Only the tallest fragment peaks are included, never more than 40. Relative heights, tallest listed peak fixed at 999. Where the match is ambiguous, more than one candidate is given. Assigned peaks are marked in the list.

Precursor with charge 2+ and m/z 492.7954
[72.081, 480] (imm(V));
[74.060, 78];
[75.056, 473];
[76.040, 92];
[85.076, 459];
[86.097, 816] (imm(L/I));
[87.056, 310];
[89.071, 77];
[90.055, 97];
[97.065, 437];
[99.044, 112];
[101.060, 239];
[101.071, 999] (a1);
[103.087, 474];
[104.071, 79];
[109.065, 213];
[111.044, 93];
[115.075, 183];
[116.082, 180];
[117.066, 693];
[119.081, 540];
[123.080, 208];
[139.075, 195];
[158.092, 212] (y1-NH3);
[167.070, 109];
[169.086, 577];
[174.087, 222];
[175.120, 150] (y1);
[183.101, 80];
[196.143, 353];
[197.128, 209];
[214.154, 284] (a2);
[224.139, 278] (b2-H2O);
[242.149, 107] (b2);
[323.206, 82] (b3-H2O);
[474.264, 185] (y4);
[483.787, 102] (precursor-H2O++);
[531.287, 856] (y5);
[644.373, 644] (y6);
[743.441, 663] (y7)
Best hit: QLVIGGLER - 0.99
Modified residues: none
Calculated monoisotopic mass: 983.5764 Da
Mass error: -0.1 ppm
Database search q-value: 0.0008
Species: Chlamydomonas reinhardtii
Measured neutral mass: 983.576 Da

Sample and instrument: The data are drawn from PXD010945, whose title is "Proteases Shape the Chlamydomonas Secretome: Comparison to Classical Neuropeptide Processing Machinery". Sampled organism(s): Chlamydomonas reinhardtii. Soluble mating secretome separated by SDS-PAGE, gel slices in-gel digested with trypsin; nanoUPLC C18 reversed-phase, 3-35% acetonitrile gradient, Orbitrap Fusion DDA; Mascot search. Sample conditions: material: soluble secretome of mating gametes; extract: SDS-PAGE gel slice, tryptic digest. The digesting enzyme was trypsin. Acquisition was done on Orbitrap Fusion.